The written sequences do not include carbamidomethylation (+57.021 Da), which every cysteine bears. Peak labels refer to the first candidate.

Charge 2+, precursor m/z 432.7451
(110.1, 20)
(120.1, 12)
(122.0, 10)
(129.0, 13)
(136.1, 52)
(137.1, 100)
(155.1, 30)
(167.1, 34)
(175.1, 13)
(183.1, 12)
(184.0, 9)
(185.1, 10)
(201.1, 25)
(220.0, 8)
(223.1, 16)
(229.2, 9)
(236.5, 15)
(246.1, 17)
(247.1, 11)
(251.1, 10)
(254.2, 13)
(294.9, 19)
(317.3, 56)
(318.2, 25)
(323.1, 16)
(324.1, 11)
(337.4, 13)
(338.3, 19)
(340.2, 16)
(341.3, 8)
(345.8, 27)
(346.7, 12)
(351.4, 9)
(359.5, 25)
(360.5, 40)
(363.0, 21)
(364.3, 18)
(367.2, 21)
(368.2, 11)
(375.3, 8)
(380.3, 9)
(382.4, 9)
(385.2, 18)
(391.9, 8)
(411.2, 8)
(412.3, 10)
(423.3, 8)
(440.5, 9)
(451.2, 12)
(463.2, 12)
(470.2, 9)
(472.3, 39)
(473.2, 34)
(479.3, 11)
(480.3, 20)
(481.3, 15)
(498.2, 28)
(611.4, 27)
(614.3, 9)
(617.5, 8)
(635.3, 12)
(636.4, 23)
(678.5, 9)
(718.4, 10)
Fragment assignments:
mz,ion
155.1,y1 +K[+8.0142]
254.2,y2 +V
480.3,y4 +LL
617.5,y5 +H
385.2,b3 +CSH
498.2,b4 +L
611.4,b5 +L
137.1,y1-H2O
220.0,a2
367.2,y3 or b3-H2O
110.1,imm. H
Leading candidate: CSHLLVK[+8.0142] (prob. 0.75)

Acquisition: Species: Homo sapiens. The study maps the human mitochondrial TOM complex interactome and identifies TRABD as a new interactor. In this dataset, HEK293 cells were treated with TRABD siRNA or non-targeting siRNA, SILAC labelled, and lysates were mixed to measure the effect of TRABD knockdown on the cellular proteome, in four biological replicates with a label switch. Sample conditions: strain: HEK293 Flp-In T-REx; material: whole cell lysate; medium: SILAC DMEM high glucose with 10% dialyzed FBS; time: 72 h after siRNA transfection; silac mix: TRABD siRNA versus non-targeting siRNA. Digested with trypsin. Instrument used: Orbitrap Ascend. Fragmentation used: HCD. The fragment scans are low resolution (about ±0.5 m/z).